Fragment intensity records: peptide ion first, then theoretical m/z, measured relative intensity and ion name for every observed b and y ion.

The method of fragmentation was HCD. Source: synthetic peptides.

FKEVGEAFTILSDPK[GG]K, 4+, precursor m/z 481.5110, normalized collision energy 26
147.113 5 y_1+
243.655 28 y_3++
276.171 8 b_2+
301.169 4 y_4++
305.515 2 y_7+++
339.198 4 y_8+++
344.685 6 y_5++
345.676 14 b_6++
381.195 13 b_7++
388.220 11 y_9+++
389.251 4 y_2+
401.227 30 y_6++
405.213 4 b_3+
454.729 6 b_8++
457.769 15 y_7++
486.303 95 y_3+
504.282 7 b_4+
505.253 20 b_9++
508.293 17 y_8++
561.303 8 b_5+
561.795 6 b_10++
581.827 9 y_9++
601.330 28 y_4+
617.346 5 y_10++
618.337 2 b_11++
688.362 100 y_5+
690.346 34 b_6+
761.383 51 b_7+
801.446 70 y_6+
908.451 13 b_8+
914.531 8 y_7+
1009.499 15 b_9+
1015.578 3 y_8+
1122.583 4 b_10+

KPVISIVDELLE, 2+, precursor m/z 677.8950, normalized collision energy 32
148.060 40 y_1+
226.155 2 b_2+
261.145 72 y_2+
325.223 6 b_3+
369.250 2 b_7++
374.229 2 y_3+
426.763 8 b_8++
438.307 14 b_4+
491.284 18 b_9++
525.340 6 b_5+
547.826 4 b_10++
638.424 19 b_6+
737.492 19 b_7+
852.519 22 b_8+
981.562 100 b_9+
1094.646 98 b_10+
1207.730 8 b_11+

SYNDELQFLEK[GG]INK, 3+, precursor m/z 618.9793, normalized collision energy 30
147.113 32 y_1+
251.103 46 b_2+
261.156 76 y_2+
374.240 20 y_3+
429.756 16 y_6++
480.173 8 b_4+
503.290 17 y_7++
567.319 10 y_8++
609.215 19 b_5+
616.378 44 y_4+
688.383 12 y_10++
722.299 8 b_6+
745.420 99 y_5+
745.896 14 y_11++
802.918 31 y_12++
850.358 12 b_7+
858.504 70 y_6+
1005.573 100 y_7+
1133.631 34 y_8+
1246.715 12 y_9+

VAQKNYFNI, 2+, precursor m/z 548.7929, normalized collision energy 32
132.102 60 y_1+
171.113 100 b_2+
246.145 93 y_2+
299.171 43 b_3+
352.690 6 b_6++
393.213 5 y_3+
427.266 16 b_4+
541.309 42 b_5+
670.320 7 y_5+
704.373 91 b_6+
798.414 41 y_6+
851.441 59 b_7+
926.473 43 y_7+
965.484 29 b_8+
997.510 37 y_8+

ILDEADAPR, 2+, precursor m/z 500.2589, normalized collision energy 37
175.119 12 y_1+
227.175 13 b_2+
272.172 14 y_2+
342.202 6 b_3+
343.209 74 y_3+
458.236 12 y_4+
529.273 29 y_5+
658.315 40 y_6+
773.342 100 y_7+
886.427 32 y_8+

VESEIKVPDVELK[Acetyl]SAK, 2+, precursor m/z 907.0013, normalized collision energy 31
147.113 4 y_1+
218.150 1 y_2+
229.118 13 b_2+
305.182 6 y_3+
316.150 7 b_3+
445.193 23 b_4+
475.287 11 y_4+
558.277 10 b_5+
588.372 8 y_5+
628.366 2 y_11++
684.909 1 y_12++
686.372 6 b_6+
717.414 4 y_6+
785.440 33 b_7+
792.946 5 y_14++
816.483 8 y_7+
857.467 2 y_15++
931.509 2 y_8+
997.520 2 b_9+
1028.562 100 y_9+
1096.589 2 b_10+
1127.631 28 y_10+
1225.631 2 b_11+
1255.726 24 y_11+
1368.810 5 y_12+
1584.884 2 y_14+

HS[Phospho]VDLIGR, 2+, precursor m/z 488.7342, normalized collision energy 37
175.119 65 y_1+
232.140 25 y_2+
305.065 26 b_2+
345.224 16 y_3+
458.309 100 y_4+
519.160 10 b_4+
573.336 45 y_5+
632.244 8 b_5+
672.404 67 y_6+
839.402 5 y_7+

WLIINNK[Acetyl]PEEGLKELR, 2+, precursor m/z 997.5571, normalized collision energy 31
175.119 6 y_1+
288.203 13 y_2+
300.171 66 b_2+
413.255 25 b_3+
417.246 9 y_3+
526.339 2 b_4+
545.341 5 y_4+
658.425 2 y_5+
715.446 13 y_6+
734.891 8 y_12++
791.433 14 y_13++
844.489 6 y_7+
847.975 6 y_14++
924.530 2 b_7+
973.531 3 y_8+
1070.584 100 y_9+
1240.690 21 y_10+
1354.733 21 y_11+
1468.775 45 y_12+
1581.859 21 y_13+
1694.944 5 y_14+

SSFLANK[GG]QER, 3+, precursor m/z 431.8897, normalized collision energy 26
175.071 40 b_2+
175.119 32 y_1+
304.162 21 y_2+
322.140 15 b_3+
337.683 15 y_4++
394.704 31 y_5++
430.223 68 y_6++
431.725 23 b_7++
432.220 99 y_3+
435.224 7 b_4+
486.765 100 y_7++
506.261 5 b_5+
560.299 87 y_8++
603.815 12 y_9++
674.358 24 y_4+
788.401 43 y_5+
859.438 81 y_6+
972.522 16 y_7+

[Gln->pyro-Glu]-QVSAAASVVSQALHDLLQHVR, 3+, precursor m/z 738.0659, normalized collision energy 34
175.119 20 y_1+
211.108 6 b_2+
274.187 8 y_2+
298.140 48 b_3+
369.177 100 b_4+
411.246 16 y_3+
440.214 68 b_5+
509.283 8 y_8++
511.251 17 b_6+
539.305 16 y_4+
565.825 4 y_9++
601.344 10 y_10++
652.389 12 y_5+
665.373 9 y_11++
708.889 45 y_12++
758.423 53 y_13++
765.473 19 y_6+
807.957 32 y_14++
851.473 77 y_15++
880.500 26 y_7+
886.992 86 y_16++
922.510 56 y_17++
958.029 4 y_18++
1017.559 42 y_8+
1130.643 21 y_9+
1201.680 17 y_10+
1329.739 5 y_11+
1416.771 15 y_12+

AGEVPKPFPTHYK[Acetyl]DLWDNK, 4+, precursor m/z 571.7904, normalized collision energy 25
129.066 12 b_2+
147.113 2 y_1+
258.108 13 b_3+
261.156 8 y_2+
357.177 4 b_4+
376.183 2 y_3+
486.905 1 y_11+++
537.272 1 b_14+++
562.262 7 y_4+
568.279 5 y_13+++
610.977 5 y_14+++
630.804 1 y_9++
643.328 43 y_15+++
675.346 4 y_5+
676.351 41 y_16+++
679.377 1 b_7+
713.350 10 b_18+++
719.365 49 y_17+++
729.854 19 y_11++
738.372 100 y_18+++
803.388 1 y_12++
805.404 7 b_14++
851.915 44 y_13++
861.946 3 b_15++
964.489 10 y_15++